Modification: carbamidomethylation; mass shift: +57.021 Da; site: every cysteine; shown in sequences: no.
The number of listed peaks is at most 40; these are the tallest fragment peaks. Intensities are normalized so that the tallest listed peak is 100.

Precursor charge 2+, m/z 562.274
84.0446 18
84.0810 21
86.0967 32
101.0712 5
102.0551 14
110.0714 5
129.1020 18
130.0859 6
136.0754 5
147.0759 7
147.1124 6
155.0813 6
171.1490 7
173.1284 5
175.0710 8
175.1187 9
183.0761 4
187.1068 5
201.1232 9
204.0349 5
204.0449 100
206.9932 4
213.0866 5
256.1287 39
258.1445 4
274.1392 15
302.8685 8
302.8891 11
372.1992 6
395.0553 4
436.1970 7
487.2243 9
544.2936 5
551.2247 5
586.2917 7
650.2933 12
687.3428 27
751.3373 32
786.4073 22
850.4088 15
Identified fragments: {"175.1187": "y1", "436.1970": "y4", "551.2247": "y5", "650.2933": "y6", "751.3373": "y7", "850.4088": "y8", "175.0710": "b2", "274.1392": "b3", "372.1992": "y4-CH4SO", "487.2243": "y5-CH4SO", "586.2917": "y6-CH4SO", "687.3428": "y7-CH4SO", "786.4073": "y8-CH4SO", "256.1287": "b3-H2O", "147.0759": "a2"}
Candidates, best first: {"SSVVTVDM[Oxidation]GGR": "secure, 99%"}
Modifications: oxidation on M8
Calculated mass: 1122.5339 Da
Cleavages seen: 7 of 10
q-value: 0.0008
Taxon: Mus musculus
Measured neutral mass: 1122.533 Da
Residues whose order the peaks leave open: M8-G10

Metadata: The biological source of the sample is Mus musculus. Experimental condition: treatment: IgG control pull-down. Proteins were cut into peptides with trypsin. Instrument and fragmentation method: Q Exactive, HCD.